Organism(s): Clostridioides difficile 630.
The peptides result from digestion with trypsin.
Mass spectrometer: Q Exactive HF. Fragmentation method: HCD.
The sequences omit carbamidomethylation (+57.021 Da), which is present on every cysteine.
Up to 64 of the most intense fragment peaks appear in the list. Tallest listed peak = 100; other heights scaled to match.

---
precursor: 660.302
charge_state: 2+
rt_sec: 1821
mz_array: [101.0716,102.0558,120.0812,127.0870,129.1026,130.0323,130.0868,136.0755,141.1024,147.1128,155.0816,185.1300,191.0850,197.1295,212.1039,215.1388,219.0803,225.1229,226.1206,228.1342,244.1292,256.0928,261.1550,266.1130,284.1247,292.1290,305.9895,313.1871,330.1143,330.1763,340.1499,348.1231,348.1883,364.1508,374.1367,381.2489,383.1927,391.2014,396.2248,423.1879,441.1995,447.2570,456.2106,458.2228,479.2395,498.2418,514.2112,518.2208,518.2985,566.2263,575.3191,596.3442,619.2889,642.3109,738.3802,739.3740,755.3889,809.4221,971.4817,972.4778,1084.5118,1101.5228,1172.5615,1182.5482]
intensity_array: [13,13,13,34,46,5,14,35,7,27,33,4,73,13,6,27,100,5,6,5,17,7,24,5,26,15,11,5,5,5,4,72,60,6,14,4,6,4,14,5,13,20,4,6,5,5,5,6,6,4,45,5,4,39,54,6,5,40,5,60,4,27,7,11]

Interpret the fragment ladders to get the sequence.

At charge 2+, a precursor m/z of 660.302 gives a neutral mass of 1318.589 Da.

y series | from C-terminus | start H2O + H+ (19.018):
y1 147.1128: +128.0950 = K
y2 261.1550: +114.0422 = N
y3 348.1883: +87.0333 = S
y4 447.2570: +99.0687 = V
y5 518.2985: +71.0415 = A
y6 575.3191: +57.0206 = G
y7 738.3802: +163.0611 = Y
y8 809.4221: +71.0419 = A
y9 972.4778: +163.0557 = Y
y10 1101.5228: +129.0450 = E
y11 1172.5615: +71.0387 = A
Going from the last y ion to the whole peptide (MH+): 147.04 = M(+15.99)

From the N-terminus, the b series, with one proton (1.007) as its origin:
b2 219.0803: +218.0730 = a gap that fits A + M(+15.99), or M + S (order open)
b3 348.1231: +129.0428 = E

This spectrum was matched to M[Oxidation]AEYAYGAVSNK, which has a computed mass of 1318.586 Da.

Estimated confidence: 99%
Fragment matches: {"102.0558": "imm. E", "129.1026": "y1-H2O", "130.0868": "y1-NH3", "136.0755": "imm. Y", "147.1128": "y1", "155.0816": "b2-CH4SO", "191.0850": "a2", "219.0803": "b2", "228.1342": "int. GAV", "244.1292": "y2-NH3", "261.1550": "y2", "284.1247": "b3-CH4SO", "292.1290": "int. AYG", "330.1143": "b3-H2O", "330.1763": "y3-H2O", "348.1231": "b3", "348.1883": "y3", "364.1508": "int. AEY", "391.2014": "int. YGAV", "447.2570": "y4", "518.2985": "y5", "575.3191": "y6", "738.3802": "y7", "809.4221": "y8", "972.4778": "y9", "1101.5228": "y10", "1172.5615": "y11"}